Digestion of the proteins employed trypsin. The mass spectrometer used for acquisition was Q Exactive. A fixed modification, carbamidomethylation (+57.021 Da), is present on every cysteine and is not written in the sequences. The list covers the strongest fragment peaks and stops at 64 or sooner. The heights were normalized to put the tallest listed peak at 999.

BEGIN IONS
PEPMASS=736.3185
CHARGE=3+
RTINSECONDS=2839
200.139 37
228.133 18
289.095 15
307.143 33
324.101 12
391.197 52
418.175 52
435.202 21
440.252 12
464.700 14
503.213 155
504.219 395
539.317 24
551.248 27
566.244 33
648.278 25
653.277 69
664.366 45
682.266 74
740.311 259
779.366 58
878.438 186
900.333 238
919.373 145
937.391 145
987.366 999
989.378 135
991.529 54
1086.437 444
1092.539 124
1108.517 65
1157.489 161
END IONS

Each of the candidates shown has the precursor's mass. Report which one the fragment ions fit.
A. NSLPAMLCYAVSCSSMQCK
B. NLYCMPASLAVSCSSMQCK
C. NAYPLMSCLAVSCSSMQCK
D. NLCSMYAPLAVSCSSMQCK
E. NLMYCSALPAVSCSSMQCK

B fits best.

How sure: 99%
Explained peaks:
- a(2), 200.139
- b(2), 228.133
- internal QC, 289.095
- y(2), 307.143
- internal YC, 324.101
- b(3), 391.197
- y(3)-17, 418.175
- y(3), 435.202
- internal PASLA, 440.252
- internal PASLAV, 539.317
- y(4), 566.244
- y(5), 653.277
- b(5), 682.266
- y(6), 740.311
- y(7), 900.333
- b(8)-18, 919.373
- b(8), 937.391
- y(8), 987.366
- y(9), 1086.437
- y(10), 1157.489